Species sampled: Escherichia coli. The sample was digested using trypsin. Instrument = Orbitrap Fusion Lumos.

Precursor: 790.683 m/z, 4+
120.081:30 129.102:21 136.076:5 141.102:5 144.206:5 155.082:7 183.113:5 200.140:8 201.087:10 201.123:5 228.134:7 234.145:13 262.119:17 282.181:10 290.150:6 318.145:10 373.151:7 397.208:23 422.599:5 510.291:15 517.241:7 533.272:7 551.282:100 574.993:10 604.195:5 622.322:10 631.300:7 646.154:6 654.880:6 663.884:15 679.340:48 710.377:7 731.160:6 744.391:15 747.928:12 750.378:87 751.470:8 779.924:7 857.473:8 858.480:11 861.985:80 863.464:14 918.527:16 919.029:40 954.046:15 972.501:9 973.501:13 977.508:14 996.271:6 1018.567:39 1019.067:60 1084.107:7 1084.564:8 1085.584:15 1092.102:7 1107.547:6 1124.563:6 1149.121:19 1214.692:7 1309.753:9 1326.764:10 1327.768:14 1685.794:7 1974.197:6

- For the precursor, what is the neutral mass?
  Multiplying (m/z − 1.00728) by 4 gives a neutral mass of 3158.703 Da.

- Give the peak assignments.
  120.081	imm(F)
129.102	y1-H2O
136.076	imm(Y)
155.082	int(PG)
200.140	int(NI-CO)
201.087	int(AE)
228.134	int(NI)
234.145	y2
262.119	int(FN)
282.181	int(LPA)
318.145	int(PGY)
397.208	y3
510.291	int(PALDL)
533.272	y5-H2O
551.282	y5
574.993	b16^3+
622.322	y6
631.300	b6
654.880	b12-H2O^2+
663.884	b12^2+
679.340	y7
744.391	b7
747.928	b14^2+
750.378	y8
857.473	b8
861.985	b16^2+
863.464	y9
918.527	b17^2+
954.046	b18^2+
972.501	b9
977.508	y10
1018.567	b19^2+
1019.067	b19^2+ isotope
1085.584	b10
1092.102	b20^2+
1107.547	y11-NH3
1124.563	y11
1149.121	b21^2+
1326.764	b12
1327.768	b12 isotope

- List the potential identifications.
  KDGQTTLLDLKLPALDLAEFNIAGAPGYSK [99%]

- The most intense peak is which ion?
  Assignment for m/z 551.282: y5, i.e. the last 5 residues (PGYSK), charge 1+.

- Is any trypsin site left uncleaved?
  Yes: after K1 and K11 (2 in all).

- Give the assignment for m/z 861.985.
  You are looking at b16^2+ at m/z 861.985, which corresponds to the first 16 residues (KDGQTTLLDLKLPALD), charge 2+.